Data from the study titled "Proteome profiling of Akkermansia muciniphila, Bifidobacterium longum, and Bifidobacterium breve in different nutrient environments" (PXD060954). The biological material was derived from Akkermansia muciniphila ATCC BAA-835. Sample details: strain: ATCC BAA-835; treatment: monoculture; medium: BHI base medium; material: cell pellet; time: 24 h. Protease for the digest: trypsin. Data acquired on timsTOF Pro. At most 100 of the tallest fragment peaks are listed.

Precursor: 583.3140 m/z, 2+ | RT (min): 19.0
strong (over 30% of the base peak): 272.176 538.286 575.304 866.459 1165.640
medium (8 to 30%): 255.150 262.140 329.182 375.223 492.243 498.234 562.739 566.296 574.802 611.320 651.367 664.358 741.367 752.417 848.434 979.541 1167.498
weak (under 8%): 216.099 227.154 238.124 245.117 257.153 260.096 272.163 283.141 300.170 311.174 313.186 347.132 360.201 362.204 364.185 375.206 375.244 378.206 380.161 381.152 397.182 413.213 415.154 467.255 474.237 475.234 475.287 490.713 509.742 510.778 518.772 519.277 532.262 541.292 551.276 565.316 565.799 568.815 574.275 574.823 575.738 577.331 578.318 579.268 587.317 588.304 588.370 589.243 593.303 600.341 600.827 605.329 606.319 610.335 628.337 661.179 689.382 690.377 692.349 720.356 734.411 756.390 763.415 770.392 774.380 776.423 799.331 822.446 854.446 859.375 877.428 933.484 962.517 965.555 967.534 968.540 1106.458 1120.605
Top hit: WINTLYLDK
Probability: 0.99
Modified residues: none
Formula: C56H84N12O15
Theoretical neutral mass: 1164.6179 Da
Bonds covered: 7 of 8
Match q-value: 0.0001
Protein: Type I restriction enzyme endonuclease subunit (Amuc_1913, B2UNL0)
Species: Akkermansia muciniphila
Measured neutral mass: 1164.613 Da
Annotation:
y7	866.459
a2	272.176
y4	538.286
y6	752.417
int INT	329.182
y5	651.367
y3	375.223
y8	979.541
prec-NH3²⁺	574.802
int NTLY	492.243
b5-NH3	611.320
y2	262.140
b4-NH3	498.234
y8-NH3	962.517
b2	300.170
b6-NH3	774.380
b3-NH3	397.182
y6-H2O	734.411
int NT	216.099
b5-H2O	610.335